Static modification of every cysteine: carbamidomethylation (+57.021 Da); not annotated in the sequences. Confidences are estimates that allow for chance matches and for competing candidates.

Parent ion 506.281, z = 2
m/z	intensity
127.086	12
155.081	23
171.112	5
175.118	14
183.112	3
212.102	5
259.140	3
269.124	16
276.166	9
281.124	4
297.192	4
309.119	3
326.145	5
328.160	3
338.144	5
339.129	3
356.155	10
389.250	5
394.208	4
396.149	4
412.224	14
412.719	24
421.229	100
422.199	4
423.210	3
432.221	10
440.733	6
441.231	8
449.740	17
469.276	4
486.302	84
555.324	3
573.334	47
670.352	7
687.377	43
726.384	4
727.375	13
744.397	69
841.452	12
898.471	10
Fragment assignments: 175.118 = y1; 276.166 = y2; 389.250 = y3; 486.302 = y4; 573.334 = y5; 687.377 = y6; 744.397 = y7; 841.452 = y8; 421.229 = y8^2; 898.471 = y9; 449.740 = y9^2; 171.112 = b2; 259.140 = y2-NH3; 469.276 = y4-NH3; 555.324 = y5-H2O; 670.352 = y6-NH3; 726.384 = y7-H2O; 727.375 = y7-NH3; 412.224 = y8-H2O^2; 412.719 = y8-NH3^2; 440.733 = y9-H2O^2; 441.231 = y9-NH3^2; 422.199 = b5-NH3; 127.086 = internal GP-CO; 155.081 = internal GP; 212.102 = internal GPG; 269.124 = internal PGN; 326.145 = internal GPGN; 356.155 = internal PGNS
Match: LGPGNSPITR
Posterior probability: 0.99
Modifications: none; Monoisotopic mass: 1010.5509 Da; Cleavages seen: 9 of 9; From protein: AMMECR1-like protein (AMMECR1L, Q6DCA0); Position in protein: 69-78; Stretches of unproven order: none

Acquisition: Species of origin: Homo sapiens. For these spectra the fragmentation method was HCD.